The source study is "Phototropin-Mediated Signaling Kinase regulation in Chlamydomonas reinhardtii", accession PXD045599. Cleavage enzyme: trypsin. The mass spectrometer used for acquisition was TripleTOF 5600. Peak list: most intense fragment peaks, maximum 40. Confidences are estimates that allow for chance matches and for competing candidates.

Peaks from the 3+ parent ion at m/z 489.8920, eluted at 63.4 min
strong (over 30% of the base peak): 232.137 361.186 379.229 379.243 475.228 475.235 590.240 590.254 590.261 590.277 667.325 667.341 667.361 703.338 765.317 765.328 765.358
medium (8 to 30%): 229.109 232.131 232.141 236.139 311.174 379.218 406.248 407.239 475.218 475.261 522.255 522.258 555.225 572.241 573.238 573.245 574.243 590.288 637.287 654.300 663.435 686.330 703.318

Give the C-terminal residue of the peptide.
The residue is arginine (R).

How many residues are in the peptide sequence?
Its length is 12 residues.

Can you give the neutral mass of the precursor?
First m/z − 1.00728, then × 3: 1466.654 Da.

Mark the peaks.
229.11 y4-H2O++, 232.14 y2, 311.17 b3-H3PO4, 361.19 y3, 475.23 y4, 572.24 y5-H2O, 590.25 y5, 667.34 b6-H3PO4, 703.34 y6, 765.32 b6

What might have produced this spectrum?
QLS(+79.97)IDQLDNEGR
How sure: 99%
Also possible: none in contention

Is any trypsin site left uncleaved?
None.

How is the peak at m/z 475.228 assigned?
The peak at m/z 475.228 is the ion y4, which here means the last 4 residues (NEGR), charge 1+.

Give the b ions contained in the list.
b6.